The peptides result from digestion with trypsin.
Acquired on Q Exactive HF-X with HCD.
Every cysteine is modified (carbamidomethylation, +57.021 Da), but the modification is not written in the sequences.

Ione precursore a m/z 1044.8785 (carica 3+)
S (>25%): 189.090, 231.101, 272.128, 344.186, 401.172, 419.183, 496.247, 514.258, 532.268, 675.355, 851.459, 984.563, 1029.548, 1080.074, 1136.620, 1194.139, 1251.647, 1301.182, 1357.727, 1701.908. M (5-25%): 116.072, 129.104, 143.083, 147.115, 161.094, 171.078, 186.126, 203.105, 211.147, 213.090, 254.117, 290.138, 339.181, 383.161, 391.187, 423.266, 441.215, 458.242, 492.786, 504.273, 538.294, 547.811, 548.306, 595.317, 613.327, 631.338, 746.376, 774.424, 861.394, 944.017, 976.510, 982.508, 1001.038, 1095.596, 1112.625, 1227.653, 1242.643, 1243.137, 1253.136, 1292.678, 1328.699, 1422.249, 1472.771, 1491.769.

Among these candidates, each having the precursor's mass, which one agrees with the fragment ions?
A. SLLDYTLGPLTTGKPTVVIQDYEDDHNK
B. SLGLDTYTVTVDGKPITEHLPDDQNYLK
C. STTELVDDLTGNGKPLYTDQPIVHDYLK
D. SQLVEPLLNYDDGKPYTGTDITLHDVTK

The answer is C, STTELVDDLTGNGKPLYTDQPIVHDYLK. Ion matches (b and y): 2 for A, 2 for B, 30 for C and 1 for D.

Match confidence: high, 99%
Peak labels: 1251.647 -> y22^2; 419.183 -> b4; 1301.182 -> y23^2; 401.172 -> b4-18; 984.563 -> y8; 532.268 -> b5; 272.128 -> b3-18; 514.258 -> b5-18; 1080.074 -> y19^2; 675.355 -> y5; 231.101 -> internal TE; 1029.548 -> y18^2; 344.186 -> internal TEL; 1701.908 -> y14; 851.459 -> y14^2; 1194.139 -> y21^2; 189.090 -> b2; 1357.727 -> y24^2; 1136.620 -> y20^2; 504.273 -> a5; 1095.596 -> y9-17; 423.266 -> y3; 774.424 -> y6; 631.338 -> b6; 1328.699 -> y11; 129.104 -> y1-18; 538.294 -> y4; 613.327 -> b6-18; 548.306 -> y9-17^2; 1112.625 -> y9; 1243.137 -> y22-17^2; 161.094 -> a2; 1292.678 -> y23-17^2; 492.786 -> y8^2; 1227.653 -> y10; 147.115 -> y1; 213.090 -> internal TE-18; 171.078 -> b2-18; 547.811 -> y9-18^2; 944.017 -> y16^2; 391.187 -> a4; 290.138 -> b3; 1242.643 -> y22-18^2; 1491.769 -> y12; 1472.771 -> y26^2; 861.394 -> b8; 211.147 -> internal PL; 1422.249 -> y25^2; 203.105 -> internal TT; 186.126 -> internal GK; 1001.038 -> y17^2